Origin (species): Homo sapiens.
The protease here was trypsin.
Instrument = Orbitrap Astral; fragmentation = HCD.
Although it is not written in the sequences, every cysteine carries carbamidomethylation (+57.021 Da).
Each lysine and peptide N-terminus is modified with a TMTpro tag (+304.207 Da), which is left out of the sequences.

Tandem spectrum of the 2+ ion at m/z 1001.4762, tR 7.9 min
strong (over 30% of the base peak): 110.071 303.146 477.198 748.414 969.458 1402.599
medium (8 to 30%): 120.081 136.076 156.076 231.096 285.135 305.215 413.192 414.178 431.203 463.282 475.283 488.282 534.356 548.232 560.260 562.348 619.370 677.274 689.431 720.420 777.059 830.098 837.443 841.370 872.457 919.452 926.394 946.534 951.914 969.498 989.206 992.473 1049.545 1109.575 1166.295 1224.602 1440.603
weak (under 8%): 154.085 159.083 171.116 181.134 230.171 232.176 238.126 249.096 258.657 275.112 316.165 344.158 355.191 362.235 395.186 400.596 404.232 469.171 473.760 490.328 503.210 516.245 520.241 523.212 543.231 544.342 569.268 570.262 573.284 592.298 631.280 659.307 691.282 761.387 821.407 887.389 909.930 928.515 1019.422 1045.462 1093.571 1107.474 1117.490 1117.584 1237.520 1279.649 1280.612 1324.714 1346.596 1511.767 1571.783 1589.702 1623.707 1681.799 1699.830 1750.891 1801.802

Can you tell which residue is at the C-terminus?
Phenylalanine, F.

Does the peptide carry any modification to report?
No, none to report.

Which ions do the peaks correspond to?
303.146 -> y2 | 431.203 -> y3 | 1440.603 -> y12 | 362.235 -> b1 | 463.282 -> b2 | 562.348 -> b3 | 619.370 -> b4 | 748.414 -> b5 | 1109.575 -> b8 | 1224.602 -> b9 | 1699.830 -> b13 | 285.135 -> y2-H2O | 413.192 -> y3-H2O | 414.178 -> y3-NH3 | 560.260 -> y4-H2O | 1237.520 -> y10-NH3 | 1623.707 -> y14-NH3 | 544.342 -> b3-H2O | 928.515 -> b7-H2O | 1681.799 -> b13-H2O | 909.930 -> b14-H2O^2 | 534.356 -> a3 | 720.420 -> a5 | 992.473 -> precursor-H2O^2 | 477.198 -> int PTYD | 548.232 -> int PTYDA | 677.274 -> int PTYDAE | 110.071 -> H immonium | 120.081 -> F immonium | 136.076 -> Y immonium | 305.215 -> cleaved tag

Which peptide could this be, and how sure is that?
GTVGEPTYDAEFQHF
Chance of being right: 99%

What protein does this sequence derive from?
Cytoplasmic dynein 1 heavy chain 1 (DYNC1H1, Q14204), residues 3894 to 3908.